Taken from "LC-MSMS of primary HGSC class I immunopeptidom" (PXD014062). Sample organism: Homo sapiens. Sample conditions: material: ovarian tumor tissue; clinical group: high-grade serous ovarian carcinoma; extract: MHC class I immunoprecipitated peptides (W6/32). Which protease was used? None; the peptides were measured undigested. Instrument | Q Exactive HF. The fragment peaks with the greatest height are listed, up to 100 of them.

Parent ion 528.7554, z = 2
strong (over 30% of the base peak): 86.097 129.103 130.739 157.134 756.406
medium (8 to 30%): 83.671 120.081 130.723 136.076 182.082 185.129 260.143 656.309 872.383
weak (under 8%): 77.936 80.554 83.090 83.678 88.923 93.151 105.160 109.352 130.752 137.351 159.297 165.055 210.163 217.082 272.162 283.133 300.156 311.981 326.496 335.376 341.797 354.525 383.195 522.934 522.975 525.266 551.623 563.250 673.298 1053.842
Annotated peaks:
  157.134 a2
  86.097 immonium L/I
  872.383 y7
  185.129 b2
  656.309 y5
  136.076 immonium Y
  260.143 internal MK
  182.082 y1
  525.266 y4
  383.195 b4-H2O
  217.082 internal SE
  272.162 b3
Suggested sequence: ALSEMKSQY, secure
PTMs: none | Formula: C45H73N11O16S | Calculated monoisotopic mass: 1055.4957 Da | Matched intensity: 53% | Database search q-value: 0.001 | Source protein: Ankycorbin (RAI14, Q9P0K7) | Protein positions: 698-706 | Taxon: Homo sapiens | Residues the ladder does not order: A1-L2, K6-Q8